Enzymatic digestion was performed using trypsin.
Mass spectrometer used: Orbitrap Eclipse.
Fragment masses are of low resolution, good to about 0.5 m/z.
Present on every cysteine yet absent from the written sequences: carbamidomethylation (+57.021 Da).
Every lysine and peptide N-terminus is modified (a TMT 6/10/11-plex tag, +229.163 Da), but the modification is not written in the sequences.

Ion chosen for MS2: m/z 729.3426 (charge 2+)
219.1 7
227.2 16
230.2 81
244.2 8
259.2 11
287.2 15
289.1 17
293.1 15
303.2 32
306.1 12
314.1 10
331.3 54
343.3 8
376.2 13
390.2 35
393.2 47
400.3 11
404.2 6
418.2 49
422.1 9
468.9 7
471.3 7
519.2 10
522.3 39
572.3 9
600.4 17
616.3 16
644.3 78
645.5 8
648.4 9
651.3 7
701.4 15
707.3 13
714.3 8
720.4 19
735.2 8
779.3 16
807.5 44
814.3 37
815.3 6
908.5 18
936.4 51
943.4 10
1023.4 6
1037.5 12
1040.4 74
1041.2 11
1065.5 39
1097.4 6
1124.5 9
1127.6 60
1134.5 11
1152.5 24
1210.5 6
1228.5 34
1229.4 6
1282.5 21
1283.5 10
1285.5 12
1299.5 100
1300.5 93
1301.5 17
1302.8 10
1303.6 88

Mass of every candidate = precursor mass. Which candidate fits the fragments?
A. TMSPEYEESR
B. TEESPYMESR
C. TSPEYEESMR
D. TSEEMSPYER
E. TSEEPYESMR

Answer: C (TSPEYEESMR). Counting the matched b and y ions gives 3 for A, 6 for B, 16 for C, 7 for D and 12 for E.

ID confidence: 99%
Fragment ions: {"289.1": "y2-17", "303.2": "a1", "306.1": "y2", "331.3": "b1", "376.2": "y3-17", "390.2": "a2", "393.2": "y3", "400.3": "b2-18", "418.2": "b2", "522.3": "y4", "616.3": "a4", "644.3": "b4", "645.5": "b4 isotope", "651.3": "y5", "720.4": "prec-18^2", "807.5": "b5", "814.3": "y6", "815.3": "y6 isotope", "936.4": "b6", "943.4": "y7", "1023.4": "y8-17", "1037.5": "a7", "1040.4": "y8", "1065.5": "b7", "1124.5": "a8", "1127.6": "y9", "1134.5": "b8-18", "1152.5": "b8"}